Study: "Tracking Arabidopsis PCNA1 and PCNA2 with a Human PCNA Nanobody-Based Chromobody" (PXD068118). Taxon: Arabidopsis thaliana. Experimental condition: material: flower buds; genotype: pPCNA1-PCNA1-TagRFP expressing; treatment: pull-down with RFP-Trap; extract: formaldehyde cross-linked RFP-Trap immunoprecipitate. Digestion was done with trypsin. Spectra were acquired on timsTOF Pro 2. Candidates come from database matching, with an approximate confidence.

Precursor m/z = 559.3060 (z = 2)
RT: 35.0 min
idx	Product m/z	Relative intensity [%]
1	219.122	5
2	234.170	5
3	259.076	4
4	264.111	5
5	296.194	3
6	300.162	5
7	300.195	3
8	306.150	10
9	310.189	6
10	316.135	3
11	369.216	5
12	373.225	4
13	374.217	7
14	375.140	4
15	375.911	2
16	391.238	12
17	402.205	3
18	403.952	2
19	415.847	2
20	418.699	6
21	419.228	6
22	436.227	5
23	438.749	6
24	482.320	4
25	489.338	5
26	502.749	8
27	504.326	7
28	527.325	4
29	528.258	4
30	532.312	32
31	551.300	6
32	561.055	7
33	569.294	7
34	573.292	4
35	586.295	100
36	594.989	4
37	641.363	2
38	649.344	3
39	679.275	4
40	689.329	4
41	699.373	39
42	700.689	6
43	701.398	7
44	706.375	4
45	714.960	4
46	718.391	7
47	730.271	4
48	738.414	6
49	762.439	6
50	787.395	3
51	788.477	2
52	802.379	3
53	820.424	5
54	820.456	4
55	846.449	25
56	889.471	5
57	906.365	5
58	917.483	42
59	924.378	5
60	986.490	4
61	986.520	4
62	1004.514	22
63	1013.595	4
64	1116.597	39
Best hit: ISAFIPDQAR
Confidence in the match: very high
PTMs: none | Elemental formula: C50H80N14O15 | Monoisotopic mass: 1116.5928 Da | Bond coverage: 6 of 9 | Residues the ladder does not order: P6-D7, Q8-R10
Explained peaks:
- 586.295: y5
- 917.483: y8
- 699.373: y6
- 532.312: b5
- 846.449: y7
- 1004.514: y9
- 374.217: y3
- 419.228: b4